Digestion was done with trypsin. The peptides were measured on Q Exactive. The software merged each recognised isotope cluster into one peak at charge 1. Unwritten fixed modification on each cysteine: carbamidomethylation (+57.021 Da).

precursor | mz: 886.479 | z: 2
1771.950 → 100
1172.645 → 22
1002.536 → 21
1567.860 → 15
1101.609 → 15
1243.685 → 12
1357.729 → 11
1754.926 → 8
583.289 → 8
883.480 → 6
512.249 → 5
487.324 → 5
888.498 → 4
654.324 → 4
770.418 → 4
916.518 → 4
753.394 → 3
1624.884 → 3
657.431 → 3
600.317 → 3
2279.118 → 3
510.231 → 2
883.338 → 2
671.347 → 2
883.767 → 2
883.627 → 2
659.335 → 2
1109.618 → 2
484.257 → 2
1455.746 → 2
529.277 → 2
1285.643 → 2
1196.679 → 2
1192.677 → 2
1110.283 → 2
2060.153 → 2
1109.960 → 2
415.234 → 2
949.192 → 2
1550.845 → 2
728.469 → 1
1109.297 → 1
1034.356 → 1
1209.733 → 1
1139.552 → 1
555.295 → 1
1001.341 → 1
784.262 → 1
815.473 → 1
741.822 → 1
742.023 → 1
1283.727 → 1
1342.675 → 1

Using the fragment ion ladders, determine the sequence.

The precursor ion (m/z 886.479, charge 2+) has a neutral mass of 1770.943 Da.

y-ion ladder, read starting at the C-terminus, from H2O plus a proton (19.018):
y? 487.324: +468.306 = residues not identified by this step
y? 657.431: +170.107 = a gap that may be A + V, or G + L/I (this step gives no order)
y? 728.469: +71.038 = A
y? 888.498: +160.029 = C(+57.02)
y? 1002.536: +114.038 = N
y? 1101.609: +99.073 = V
y? 1172.645: +71.036 = A
y? 1243.685: +71.040 = A
y? 1357.729: +114.044 = N
y? 1567.860: +210.131 = a gap that may be L/I + P (this step gives no order)
y? 1624.884: +57.024 = G
Going from the last y ion to the whole peptide (MH+): 147.07 = F

For the b series, read from the N-terminus and start from a proton (1.007):
b? 415.234: +414.227 = residues not identified by this step
b? 529.277: +114.043 = N
b? 600.317: +71.040 = A
b? 671.347: +71.030 = A
b? 770.418: +99.071 = V
b? 1285.643: +515.225 = residues not identified by this step
b? 1342.675: +57.032 = G
b? 1455.746: +113.071 = L/I
What is left from the last b ion to MH+ less water: 298.19 = residues not identified by this step

Sequence with mass gaps: FG[gap 210.131]NAAVNCA[gap 170.107]GL[gap 298.19]. Each L may be isoleucine.

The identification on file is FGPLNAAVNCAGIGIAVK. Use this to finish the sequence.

210.131 Da is PL, whose residues add up to 210.137.
170.107 Da is GI, whose residues add up to 170.106.
298.19 Da is AVK, whose residues add up to 298.200.
Calculated mass 1770.945 Da; observed 1770.943 Da.

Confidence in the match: confident
Assigned peaks: 1771.95 is parent+, 1172.65 is y12+, 1002.54 is y10+, 1567.86 is y16+, 1101.61 is y11+, 1243.69 is y13+, 1357.73 is y14+, 583.29 is b6-NH3+, 512.25 is b5-NH3+, 487.32 is y5+, 888.50 is y9+, 654.32 is b7-NH3+, 770.42 is b8+, 753.39 is b8-NH3+, 1624.88 is y17+, 657.43 is y7+, 600.32 is b6+, 671.35 is b7+, 1455.75 is b15+, 529.28 is b5+, 1285.64 is b13+, 415.23 is b4+, 1550.85 is y16-NH3+, 728.47 is y8+, 1342.68 is b14+